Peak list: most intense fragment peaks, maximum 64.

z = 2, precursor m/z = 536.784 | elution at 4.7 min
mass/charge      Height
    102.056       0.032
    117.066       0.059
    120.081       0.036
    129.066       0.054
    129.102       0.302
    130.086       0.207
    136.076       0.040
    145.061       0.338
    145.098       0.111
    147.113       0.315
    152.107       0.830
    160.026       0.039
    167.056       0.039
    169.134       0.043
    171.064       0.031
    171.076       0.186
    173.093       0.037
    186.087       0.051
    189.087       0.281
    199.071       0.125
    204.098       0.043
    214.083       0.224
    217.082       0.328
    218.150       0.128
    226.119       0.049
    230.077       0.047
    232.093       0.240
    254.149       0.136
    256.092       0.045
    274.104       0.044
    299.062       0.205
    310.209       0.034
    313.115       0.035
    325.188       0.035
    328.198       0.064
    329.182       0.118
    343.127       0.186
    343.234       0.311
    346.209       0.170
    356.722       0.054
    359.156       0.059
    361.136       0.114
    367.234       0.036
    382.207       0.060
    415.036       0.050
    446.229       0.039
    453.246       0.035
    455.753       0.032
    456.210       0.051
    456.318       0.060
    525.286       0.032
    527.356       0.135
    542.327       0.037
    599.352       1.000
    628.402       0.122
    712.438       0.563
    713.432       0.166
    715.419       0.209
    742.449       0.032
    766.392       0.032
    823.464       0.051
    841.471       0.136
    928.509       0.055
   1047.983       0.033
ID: SGSELGK[Crotonyl]QAK, probability 0.99
Modifications: crotonylation on K7
Chemical formula: C45H77N13O17
Intensity explained: 64%
Backbone bonds with an ion: 8 of 9
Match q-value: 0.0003
Protein match: Adenylate kinase (adk, P69442)
Position in protein: 41-50
Protein's organism: Escherichia coli
Measured neutral mass: 1071.553 Da
Residues the ladder does not order: S1-G2
Assigned peaks: {"E immonium": 102.056, "a2": 117.066, "y1-H2O": 129.102, "y1-NH3": 130.086, "b2": 145.061, "y1": 147.113, "SE-CO internal": 189.087, "SE-H2O internal": 199.071, "a3": 204.098, "b3-H2O": 214.083, "SE internal": 217.082, "y2": 218.150, "b3": 232.093, "GK[Crotonyl] internal": 254.149, "GSE-H2O internal": 256.092, "GSE internal": 274.104, "K[Crotonyl]Q internal": 325.188, "y3-H2O": 328.198, "y3-NH3": 329.182, "b4-H2O": 343.127, "y3": 346.209, "y6(2+)": 356.722, "b4": 361.136, "LGK[Crotonyl] internal": 367.234, "GK[Crotonyl]Q internal": 382.207, "GK[Crotonyl]QA internal": 453.246, "y8-H2O(2+)": 455.753, "b5-H2O": 456.210, "y4": 542.327, "y5": 599.352, "y6": 712.438, "y7-H2O": 823.464, "y7": 841.471, "y8": 928.509}

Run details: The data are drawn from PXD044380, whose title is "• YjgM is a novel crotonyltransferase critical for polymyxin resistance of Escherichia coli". The sample originates from Escherichia coli. The protease used was trypsin. Spectra were recorded on Q Exactive using HCD fragmentation.